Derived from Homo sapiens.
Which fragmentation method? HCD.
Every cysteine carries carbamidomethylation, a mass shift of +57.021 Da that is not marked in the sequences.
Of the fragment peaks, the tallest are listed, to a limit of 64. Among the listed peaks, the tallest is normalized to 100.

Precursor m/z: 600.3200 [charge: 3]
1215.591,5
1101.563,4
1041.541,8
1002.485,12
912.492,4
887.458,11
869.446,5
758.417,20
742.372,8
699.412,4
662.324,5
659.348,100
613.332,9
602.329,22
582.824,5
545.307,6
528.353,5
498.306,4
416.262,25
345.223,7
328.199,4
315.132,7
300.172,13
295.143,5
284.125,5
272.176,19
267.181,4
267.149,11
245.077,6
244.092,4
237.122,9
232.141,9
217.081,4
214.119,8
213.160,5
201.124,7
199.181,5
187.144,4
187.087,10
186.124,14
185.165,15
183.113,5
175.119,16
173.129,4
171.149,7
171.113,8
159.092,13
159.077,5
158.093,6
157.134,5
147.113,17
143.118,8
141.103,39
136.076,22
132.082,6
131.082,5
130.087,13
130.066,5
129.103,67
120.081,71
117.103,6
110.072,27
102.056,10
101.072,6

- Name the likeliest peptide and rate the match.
  #1 LWGKVNVDEVGGEALGR: confident, 99%

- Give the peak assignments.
  * 175.119 = y1
* 232.141 = y2
* 345.223 = y3
* 416.262 = y4
* 545.307 = y5
* 602.329 = y6
* 659.348 = y7
* 758.417 = y8
* 887.458 = y9
* 1002.485 = y10
* 1101.563 = y11
* 1215.591 = y12
* 300.172 = b2
* 912.492 = b8
* 1041.541 = b9
* 158.093 = y1-NH3
* 328.199 = y3-NH3
* 869.446 = y9-H2O
* 272.176 = a2
* 214.119 = internal VGG
* 244.092 = internal GGE
* 315.132 = internal GGEA
* 102.056 = E immonium
* 159.092 = W immonium

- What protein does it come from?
  Hemoglobin subunit beta (HBB, P68871), residues 15 to 31.